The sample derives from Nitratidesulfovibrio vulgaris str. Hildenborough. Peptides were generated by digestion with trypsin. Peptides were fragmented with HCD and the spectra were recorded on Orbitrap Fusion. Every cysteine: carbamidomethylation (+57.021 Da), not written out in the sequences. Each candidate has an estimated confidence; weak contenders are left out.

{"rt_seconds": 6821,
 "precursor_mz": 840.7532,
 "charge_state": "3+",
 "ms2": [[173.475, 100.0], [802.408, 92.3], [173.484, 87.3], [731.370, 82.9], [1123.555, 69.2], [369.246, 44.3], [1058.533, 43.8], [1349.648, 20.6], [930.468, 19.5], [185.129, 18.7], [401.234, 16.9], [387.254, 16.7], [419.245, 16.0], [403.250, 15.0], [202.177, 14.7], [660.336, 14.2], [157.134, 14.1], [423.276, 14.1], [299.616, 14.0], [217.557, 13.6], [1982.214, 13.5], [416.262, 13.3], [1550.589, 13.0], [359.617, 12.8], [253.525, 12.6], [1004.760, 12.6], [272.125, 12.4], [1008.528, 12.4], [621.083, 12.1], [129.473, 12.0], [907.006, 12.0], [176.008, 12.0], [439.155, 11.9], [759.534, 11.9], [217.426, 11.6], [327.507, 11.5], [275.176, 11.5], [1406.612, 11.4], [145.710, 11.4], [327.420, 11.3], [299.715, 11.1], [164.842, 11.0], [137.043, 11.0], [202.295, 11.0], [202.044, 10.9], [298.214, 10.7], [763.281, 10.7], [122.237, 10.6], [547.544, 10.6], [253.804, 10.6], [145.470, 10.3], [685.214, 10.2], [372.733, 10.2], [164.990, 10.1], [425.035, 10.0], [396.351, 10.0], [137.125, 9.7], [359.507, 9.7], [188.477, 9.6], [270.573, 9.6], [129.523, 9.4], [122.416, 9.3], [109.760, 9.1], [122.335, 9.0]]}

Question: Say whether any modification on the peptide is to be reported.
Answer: No modification to report.

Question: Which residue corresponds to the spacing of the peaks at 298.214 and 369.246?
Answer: The difference is 71.032, which corresponds to alanine (A), residue mass 71.037.

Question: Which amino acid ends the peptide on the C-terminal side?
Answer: Arginine, R.

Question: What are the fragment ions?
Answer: 157.134 = a2 | 185.129 = b2 | 272.125 = internal AAE | 298.214 = b3 | 369.246 = b4 | 416.262 = y4 | 660.336 = y6 | 731.370 = y7 | 802.408 = y8 | 930.468 = y9 | 1008.528 = b9 | 1058.533 = y10 | 1123.555 = b10 | 1349.648 = b12

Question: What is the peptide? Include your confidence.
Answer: ALLALMEHEDPEIQQAAEDAVAR (confidence 99%)

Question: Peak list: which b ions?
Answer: b2, b3, b4, b9, b10 and b12.

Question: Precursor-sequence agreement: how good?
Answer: The calculated value is m/z 840.7515, and the resulting error is +2.0 ppm.

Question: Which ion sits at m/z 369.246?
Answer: It is b4 at m/z 369.246: the first 4 residues (ALLA), charge 1+.

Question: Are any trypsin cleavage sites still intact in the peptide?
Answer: Zero.